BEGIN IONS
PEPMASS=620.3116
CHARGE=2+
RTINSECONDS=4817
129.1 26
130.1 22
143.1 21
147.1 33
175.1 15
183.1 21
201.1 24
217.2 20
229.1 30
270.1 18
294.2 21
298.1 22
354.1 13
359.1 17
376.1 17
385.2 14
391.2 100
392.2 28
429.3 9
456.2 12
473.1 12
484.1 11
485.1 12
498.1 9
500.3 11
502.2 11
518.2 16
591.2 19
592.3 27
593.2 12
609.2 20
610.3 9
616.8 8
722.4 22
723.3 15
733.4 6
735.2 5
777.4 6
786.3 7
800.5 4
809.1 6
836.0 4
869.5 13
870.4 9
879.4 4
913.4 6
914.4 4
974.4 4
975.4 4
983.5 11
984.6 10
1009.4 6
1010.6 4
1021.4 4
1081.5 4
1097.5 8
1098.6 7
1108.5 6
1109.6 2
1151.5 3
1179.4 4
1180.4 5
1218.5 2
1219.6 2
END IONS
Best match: AANNFLW(+31.99)PFK
ID confidence: 90%
PTMs: dioxidation on W7
Chemical formula: C60H82N14O15
Calculated mass: 1238.6084 Da
Precursor neutral mass: 1238.609 Da
Order not shown by the fragments: none
Peak identities:
129.1 y1-H2O
143.1 b2
147.1 y1
229.1 a3
294.2 y2
354.1 b4-NH3
391.2 y3
392.2 y3 M+1
518.2 b5
591.2 y4-H2O
592.3 y4-NH3
593.2 y4-NH3 M+1
609.2 y4
610.3 y4 M+1
722.4 y5
869.5 y6
983.5 y7
1097.5 y8
1098.6 y8 M+1
1151.5 y9-NH3

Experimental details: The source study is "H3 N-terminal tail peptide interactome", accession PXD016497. In terms of species, the sample is from Xenopus laevis. The sample: material: egg extract; extract: biotinylated H3.3 N-terminal tail peptide pull-down, streptavidin beads. Enzyme: trypsin. Instrument used: Orbitrap Fusion. Fragmentation used: HCD. The fragment scans are low resolution (about ±0.5 m/z).